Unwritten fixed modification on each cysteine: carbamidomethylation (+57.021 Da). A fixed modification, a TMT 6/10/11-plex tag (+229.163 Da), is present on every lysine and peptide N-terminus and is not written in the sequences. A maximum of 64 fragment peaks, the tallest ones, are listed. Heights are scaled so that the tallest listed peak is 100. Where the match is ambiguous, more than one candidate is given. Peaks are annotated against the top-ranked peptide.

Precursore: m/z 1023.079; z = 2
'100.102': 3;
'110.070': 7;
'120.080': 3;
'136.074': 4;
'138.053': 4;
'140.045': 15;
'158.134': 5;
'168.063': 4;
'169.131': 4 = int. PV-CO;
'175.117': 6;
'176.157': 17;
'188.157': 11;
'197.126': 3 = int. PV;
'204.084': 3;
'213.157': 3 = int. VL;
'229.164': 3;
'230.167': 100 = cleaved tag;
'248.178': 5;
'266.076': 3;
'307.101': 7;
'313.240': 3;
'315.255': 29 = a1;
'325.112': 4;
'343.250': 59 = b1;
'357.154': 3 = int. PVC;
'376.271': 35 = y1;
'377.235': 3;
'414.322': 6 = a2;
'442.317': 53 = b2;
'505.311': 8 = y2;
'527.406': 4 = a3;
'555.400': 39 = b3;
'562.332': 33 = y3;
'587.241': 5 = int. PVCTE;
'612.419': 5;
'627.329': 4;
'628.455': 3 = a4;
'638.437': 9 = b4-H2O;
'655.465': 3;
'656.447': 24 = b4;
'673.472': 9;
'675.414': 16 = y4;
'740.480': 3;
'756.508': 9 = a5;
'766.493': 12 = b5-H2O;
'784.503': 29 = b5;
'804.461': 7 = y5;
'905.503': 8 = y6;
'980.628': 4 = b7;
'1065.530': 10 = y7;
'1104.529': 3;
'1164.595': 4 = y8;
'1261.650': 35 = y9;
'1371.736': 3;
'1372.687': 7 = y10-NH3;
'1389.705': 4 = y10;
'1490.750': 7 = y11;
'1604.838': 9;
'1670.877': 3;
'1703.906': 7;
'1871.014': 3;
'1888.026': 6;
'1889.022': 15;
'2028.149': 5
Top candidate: IVLTQPVCTEIGEK
Posterior probability: 99%
Modifications: only the fixed ones; Elemental formula: C85[13C]8H159N19[15N]2O27S; Calculated mass: 2044.1644 Da; Measured neutral mass: 2044.143 Da; Order not fixed by the main ion series: none

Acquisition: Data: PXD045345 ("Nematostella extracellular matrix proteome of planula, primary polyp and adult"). The origin of the sample is Nematostella vectensis. Recorded for this sample: material: decellularized mesoglea (extracellular matrix). Proteolysis: trypsin. Mass spectrometer: Q Exactive.